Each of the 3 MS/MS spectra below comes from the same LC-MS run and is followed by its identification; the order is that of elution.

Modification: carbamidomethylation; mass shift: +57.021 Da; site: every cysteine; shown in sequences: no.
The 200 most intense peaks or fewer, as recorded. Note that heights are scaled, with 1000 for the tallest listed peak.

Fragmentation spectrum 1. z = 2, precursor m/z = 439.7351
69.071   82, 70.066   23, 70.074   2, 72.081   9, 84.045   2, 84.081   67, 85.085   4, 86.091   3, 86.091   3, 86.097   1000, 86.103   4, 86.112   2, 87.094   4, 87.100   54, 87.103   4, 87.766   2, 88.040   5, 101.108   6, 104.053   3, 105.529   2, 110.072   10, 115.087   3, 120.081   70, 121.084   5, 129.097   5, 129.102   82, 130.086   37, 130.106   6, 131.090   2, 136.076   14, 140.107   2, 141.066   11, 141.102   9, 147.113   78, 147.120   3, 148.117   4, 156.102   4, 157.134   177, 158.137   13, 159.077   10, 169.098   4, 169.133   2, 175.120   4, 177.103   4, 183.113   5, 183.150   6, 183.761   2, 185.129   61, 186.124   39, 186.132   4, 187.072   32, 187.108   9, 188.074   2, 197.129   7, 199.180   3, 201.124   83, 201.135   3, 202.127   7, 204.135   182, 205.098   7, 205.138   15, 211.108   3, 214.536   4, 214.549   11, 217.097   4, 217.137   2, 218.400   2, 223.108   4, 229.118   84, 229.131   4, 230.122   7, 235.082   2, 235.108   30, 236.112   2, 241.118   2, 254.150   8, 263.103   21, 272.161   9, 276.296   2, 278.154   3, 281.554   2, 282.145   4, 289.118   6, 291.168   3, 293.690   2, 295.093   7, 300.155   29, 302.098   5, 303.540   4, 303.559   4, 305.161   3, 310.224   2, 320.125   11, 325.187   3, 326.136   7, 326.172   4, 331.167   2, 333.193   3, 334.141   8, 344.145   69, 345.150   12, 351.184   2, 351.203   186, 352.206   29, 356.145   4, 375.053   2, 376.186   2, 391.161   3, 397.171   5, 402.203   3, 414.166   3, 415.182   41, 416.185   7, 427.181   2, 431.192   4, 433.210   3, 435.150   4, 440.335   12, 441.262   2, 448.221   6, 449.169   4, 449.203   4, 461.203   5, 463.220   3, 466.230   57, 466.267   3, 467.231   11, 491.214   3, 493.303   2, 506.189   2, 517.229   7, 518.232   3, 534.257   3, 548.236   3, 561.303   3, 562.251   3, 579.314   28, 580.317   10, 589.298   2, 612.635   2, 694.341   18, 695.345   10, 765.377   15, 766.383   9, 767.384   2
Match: IADLDFGK (firm, 99%)
Modified residues: none | Monoisotopic mass: 877.4545 Da | Backbone bonds with an ion: 7 of 7
Assignments: 84.081 = imm(K-NH3) | 85.085 = imm(K-NH3) isotope | 86.097 = imm(L/I) | 88.040 = imm(D) | 101.108 = imm(K) | 120.081 = imm(F) | 121.084 = imm(F) isotope | 129.102 = y1-H2O | 130.086 = y1-NH3 | 130.106 = y1-H2O isotope | 131.090 = y1-NH3 isotope | 147.113 = y1 | 148.117 = y1 isotope | 157.134 = a2 | 158.137 = a2 isotope | 159.077 = int. AD-CO | 177.103 = int. FG-CO | 185.129 = b2 | 186.124 = y2-H2O | 186.132 = b2 isotope | 187.072 = int. AD | 187.108 = y2-NH3 | 188.074 = int. AD isotope | 201.124 = int. DL-CO | 202.127 = int. DL-CO isotope | 204.135 = y2 | 205.098 = int. FG | 205.138 = y2 isotope | 229.118 = int. DL | 230.122 = int. DL isotope | 235.108 = int. DF-CO | 236.112 = int. DF-CO isotope | 263.103 = int. DF | 272.161 = a3 | 282.145 = b3-H2O | 300.155 = b3 | 320.125 = int. DFG | 333.193 = y3-H2O | 344.145 = int. DLD | 345.150 = int. DLD isotope | 351.203 = y3 | 352.206 = y3 isotope | 376.186 = int. LDF | 415.182 = int. ADLD | 416.185 = int. ADLD isotope | 433.210 = int. LDFG | 448.221 = y4-H2O | 449.203 = y4-NH3 | 466.230 = y4 | 467.231 = y4 isotope | 491.214 = int. DLDF | 561.303 = y5-H2O | 579.314 = y5 | 580.317 = y5 isotope | 694.341 = y6 | 695.345 = y6 isotope | 765.377 = y7 | 766.383 = y7 isotope | 767.384 = y7 2nd isotope

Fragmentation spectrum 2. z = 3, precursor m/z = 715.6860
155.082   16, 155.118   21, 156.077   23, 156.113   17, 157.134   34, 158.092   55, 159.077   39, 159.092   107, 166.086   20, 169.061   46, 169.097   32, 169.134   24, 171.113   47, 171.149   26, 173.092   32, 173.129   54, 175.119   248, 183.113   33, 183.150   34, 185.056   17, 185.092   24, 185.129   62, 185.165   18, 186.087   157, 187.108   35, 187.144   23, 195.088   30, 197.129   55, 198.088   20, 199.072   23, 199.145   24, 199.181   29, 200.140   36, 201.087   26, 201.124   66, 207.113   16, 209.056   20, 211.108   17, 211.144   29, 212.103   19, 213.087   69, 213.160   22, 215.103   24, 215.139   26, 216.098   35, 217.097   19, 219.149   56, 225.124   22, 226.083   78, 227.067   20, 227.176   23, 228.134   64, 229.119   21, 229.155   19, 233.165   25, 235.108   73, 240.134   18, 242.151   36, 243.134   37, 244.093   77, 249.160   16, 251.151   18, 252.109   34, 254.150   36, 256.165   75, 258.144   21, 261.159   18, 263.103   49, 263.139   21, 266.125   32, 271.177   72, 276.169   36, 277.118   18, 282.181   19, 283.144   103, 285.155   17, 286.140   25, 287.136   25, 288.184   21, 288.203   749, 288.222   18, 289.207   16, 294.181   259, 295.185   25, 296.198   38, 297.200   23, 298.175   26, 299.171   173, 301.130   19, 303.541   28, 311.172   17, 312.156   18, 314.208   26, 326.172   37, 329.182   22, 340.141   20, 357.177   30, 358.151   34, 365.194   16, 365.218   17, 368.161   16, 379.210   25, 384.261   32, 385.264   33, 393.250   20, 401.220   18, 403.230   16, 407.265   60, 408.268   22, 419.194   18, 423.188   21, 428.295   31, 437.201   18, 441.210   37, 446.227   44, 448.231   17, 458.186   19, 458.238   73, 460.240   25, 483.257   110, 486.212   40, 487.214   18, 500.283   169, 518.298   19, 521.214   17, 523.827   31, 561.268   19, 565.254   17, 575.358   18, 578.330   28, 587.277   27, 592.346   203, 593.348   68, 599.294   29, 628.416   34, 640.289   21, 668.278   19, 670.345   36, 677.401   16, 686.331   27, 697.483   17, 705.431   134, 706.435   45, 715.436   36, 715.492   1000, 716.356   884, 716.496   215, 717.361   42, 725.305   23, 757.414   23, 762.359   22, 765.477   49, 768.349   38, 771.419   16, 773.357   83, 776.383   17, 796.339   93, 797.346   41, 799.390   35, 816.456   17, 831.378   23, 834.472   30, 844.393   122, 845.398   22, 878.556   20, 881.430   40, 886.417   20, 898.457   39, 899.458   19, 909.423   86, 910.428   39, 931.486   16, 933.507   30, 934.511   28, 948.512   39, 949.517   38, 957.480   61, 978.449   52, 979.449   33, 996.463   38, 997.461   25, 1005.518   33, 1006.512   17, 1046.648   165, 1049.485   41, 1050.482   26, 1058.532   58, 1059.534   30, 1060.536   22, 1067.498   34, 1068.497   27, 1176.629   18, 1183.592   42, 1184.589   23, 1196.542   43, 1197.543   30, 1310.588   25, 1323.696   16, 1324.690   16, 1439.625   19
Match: FYGYHGALSAENEIGQIFK picked at isotope +1 (firm, 99%)
Modified residues: none | Monoisotopic mass: 2143.0375 Da | Backbone bonds with an ion: 13 of 18 | Source protein: Dihydroneopterin aldolase (folB, P56740)
Assignments: 242.151 = int. GAL | 266.125 = int. HGA | 276.169 = y2-H2O | 283.144 = a2 | 294.181 = y2 | 295.185 = y2 isotope | 299.171 = int. IGQ | 329.182 = int. GALS | 357.177 = int. NEI | 358.151 = int. GYH | 368.161 = b3 | 379.210 = int. HGAL | 407.265 = y3 | 408.268 = y3 isotope | 518.298 = y4-NH3 | 521.214 = int. YGYH | 592.346 = y5 | 593.348 = y5 isotope | 640.289 = a5 | 668.278 = b5 | 705.431 = y6 | 706.435 = y6 isotope | 725.305 = b6 | 768.349 = b14-NH3^2 | 796.339 = b7 | 797.346 = b7 isotope | 816.456 = y7-H2O | 834.472 = y7 | 881.430 = a8 | 909.423 = b8 | 910.428 = b8 isotope | 931.486 = y8-NH3 | 948.512 = y8 | 949.517 = y8 isotope | 978.449 = b9-H2O | 979.449 = b9-H2O isotope | 996.463 = b9 | 997.461 = b9 isotope | 1049.485 = b10-H2O | 1050.482 = b10-H2O isotope | 1067.498 = b10 | 1068.497 = b10 isotope | 1196.542 = b11 | 1197.543 = b11 isotope | 1310.588 = b12 | 1439.625 = b13

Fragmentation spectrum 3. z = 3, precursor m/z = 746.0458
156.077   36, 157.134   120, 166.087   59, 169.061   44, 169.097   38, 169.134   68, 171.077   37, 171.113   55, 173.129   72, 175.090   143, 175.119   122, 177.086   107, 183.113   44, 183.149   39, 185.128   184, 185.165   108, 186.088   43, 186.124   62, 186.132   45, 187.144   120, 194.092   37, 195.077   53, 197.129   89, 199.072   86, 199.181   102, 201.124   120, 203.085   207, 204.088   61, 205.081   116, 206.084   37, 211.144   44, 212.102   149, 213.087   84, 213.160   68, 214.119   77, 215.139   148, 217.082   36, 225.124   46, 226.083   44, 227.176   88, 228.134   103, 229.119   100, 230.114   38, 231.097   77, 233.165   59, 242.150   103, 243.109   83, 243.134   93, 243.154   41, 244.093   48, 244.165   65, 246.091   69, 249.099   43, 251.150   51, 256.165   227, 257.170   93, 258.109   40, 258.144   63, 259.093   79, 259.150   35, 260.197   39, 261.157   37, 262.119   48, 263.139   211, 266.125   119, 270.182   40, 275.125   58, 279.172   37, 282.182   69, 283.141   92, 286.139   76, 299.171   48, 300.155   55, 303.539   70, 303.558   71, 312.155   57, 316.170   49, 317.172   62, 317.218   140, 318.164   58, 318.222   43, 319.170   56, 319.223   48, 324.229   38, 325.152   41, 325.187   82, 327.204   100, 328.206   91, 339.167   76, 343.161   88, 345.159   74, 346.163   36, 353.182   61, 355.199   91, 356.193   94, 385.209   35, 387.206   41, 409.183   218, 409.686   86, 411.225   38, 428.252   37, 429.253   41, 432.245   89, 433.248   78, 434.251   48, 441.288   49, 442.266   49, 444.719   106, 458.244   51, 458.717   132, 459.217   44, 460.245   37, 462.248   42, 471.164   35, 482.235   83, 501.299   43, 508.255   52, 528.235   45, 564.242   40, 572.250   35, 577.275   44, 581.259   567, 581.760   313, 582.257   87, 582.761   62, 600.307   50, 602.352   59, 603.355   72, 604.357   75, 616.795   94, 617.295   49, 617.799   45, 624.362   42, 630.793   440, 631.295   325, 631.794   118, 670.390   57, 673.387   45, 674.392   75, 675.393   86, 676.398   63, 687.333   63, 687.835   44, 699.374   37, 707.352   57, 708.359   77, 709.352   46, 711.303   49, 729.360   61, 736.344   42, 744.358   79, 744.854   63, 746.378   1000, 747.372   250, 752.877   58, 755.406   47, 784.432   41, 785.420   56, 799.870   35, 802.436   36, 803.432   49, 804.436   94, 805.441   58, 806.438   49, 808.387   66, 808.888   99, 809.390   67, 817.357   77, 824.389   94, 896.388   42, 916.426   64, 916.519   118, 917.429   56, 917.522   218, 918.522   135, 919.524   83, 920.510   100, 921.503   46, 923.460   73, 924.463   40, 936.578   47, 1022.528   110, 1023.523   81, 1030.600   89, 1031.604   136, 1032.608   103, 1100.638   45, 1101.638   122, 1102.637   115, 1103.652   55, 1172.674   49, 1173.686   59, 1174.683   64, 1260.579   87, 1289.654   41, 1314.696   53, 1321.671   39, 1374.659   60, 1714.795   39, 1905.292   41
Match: HQIEGHDVMNVINQLQTLF (firm, 99%)
Modified residues: none | Monoisotopic mass: 2235.1106 Da | Backbone bonds with an ion: 12 of 18 | Source protein: Bacilliredoxin SAV1514 (SAV1514, Q99TX9)
Assignments: 166.087 = y1 | 249.099 = b2-NH3 | 266.125 = b2 | 279.172 = y2 | 283.141 = b5^2 | 300.155 = int. IEG | 327.204 = int. NVI | 345.159 = int. VMN | 346.163 = int. VMN isotope | 356.193 = int. INQ | 409.183 = b7^2 | 409.686 = b7^2 isotope | 458.244 = int. MNVI | 458.717 = b8^2 | 459.217 = b8^2 isotope | 508.255 = b4 | 572.250 = b10-H2O^2 | 581.259 = b10^2 | 581.760 = b10^2 isotope | 582.257 = b10^2 2nd isotope | 582.761 = b10^2 3rd isotope | 603.355 = y5-H2O | 630.793 = b11^2 | 631.295 = b11^2 isotope | 631.794 = b11^2 2nd isotope | 687.333 = b12^2 | 687.835 = b12^2 isotope | 744.358 = b13^2 | 744.854 = b13^2 isotope | 799.870 = b14-NH3^2 | 808.387 = b14^2 | 808.888 = b14^2 isotope | 809.390 = b14^2 2nd isotope | 817.357 = b7 | 916.426 = b8 | 917.429 = b8 isotope | 1260.579 = b11

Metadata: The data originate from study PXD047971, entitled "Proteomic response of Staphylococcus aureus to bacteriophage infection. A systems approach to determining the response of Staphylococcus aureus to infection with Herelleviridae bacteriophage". Species: Staphylococcus aureus. Cells were lysed with lysostaphin and deoxycholate, reduced with TCEP, alkylated with chloroacetamide, precipitated with chloroform-methanol, digested with trypsin and desalted on C18. Analysis was by nanoLC reversed-phase C18 on a Q Exactive HF-X with nano-ESI. Sample conditions: strain: SA191REV (sequence type 239); material: cells; medium: LB. Peptides were produced with trypsin as the protease.